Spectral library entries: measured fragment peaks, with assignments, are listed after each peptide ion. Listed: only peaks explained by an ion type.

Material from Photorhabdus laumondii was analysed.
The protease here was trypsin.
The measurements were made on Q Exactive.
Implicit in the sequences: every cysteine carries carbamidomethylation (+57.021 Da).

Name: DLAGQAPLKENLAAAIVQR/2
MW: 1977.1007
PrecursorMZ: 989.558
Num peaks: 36
175.119 193 y(1)+
186.088 57 internal-GQ
201.123 90 a(2)+
229.118 162 b(2)+
257.124 174 internal-AGQ
300.156 196 b(3)+
303.177 87 y(2)+
339.240 135 internal-PLK
357.177 91 b(4)+
402.246 141 y(3)+
457.242 47 a(5)+
485.233 142 b(5)+
515.330 89 y(4)+
528.280 53 a(6)+
538.261 54 b(6)-H2O+
556.269 294 b(6)+
586.369 109 y(5)+
606.857 71 y(11)++
657.405 130 y(6)+
711.926 423 y(13)++
728.443 181 y(7)+
747.444 264 y(14)++
802.962 65 y(15)-NH3++
839.984 216 y(16)++
840.487 247 y(16)++ isotope
841.527 76 y(8)+
875.505 171 y(17)++
876.005 215 y(17)++ isotope
932.045 178 y(18)++
932.546 226 y(18)++ isotope
955.569 202 y(9)+
981.052 342 p-NH3++
1023.550 69 b(10)+
1084.611 346 y(10)+
1422.845 999 y(13)+
1493.885 199 y(14)+
Confidence in the match: almost certain, 99%

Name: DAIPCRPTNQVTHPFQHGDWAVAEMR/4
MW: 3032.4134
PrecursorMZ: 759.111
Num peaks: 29
272.160 42 a(3)+
300.155 82 b(3)+
306.159 146 y(2)+
373.187 32 internal-PFQ
506.239 111 y(4)+
586.268 41 y(10)++
605.307 128 y(5)+
676.343 119 y(6)+
684.324 153 y(23)++++
684.574 205 y(23)++++ isotope
684.825 167 y(23)++++ 2nd isotope
724.673 45 b(19)+++
772.360 286 y(13)++
831.890 29 y(14)-H2O++
840.890 38 y(14)++
841.390 48 y(14)++ isotope
862.424 128 y(7)+
891.412 60 y(15)++
912.099 999 y(23)+++
931.952 29 b(16)++
932.452 37 b(16)++ isotope
949.798 39 y(24)+++
950.126 79 y(24)+++ isotope
977.452 70 y(8)+
1034.473 145 y(9)+
1171.533 85 y(10)+
1215.066 31 b(21)++
1299.590 35 y(11)+
1543.716 64 y(13)+
Confidence in the match: almost certain, 99%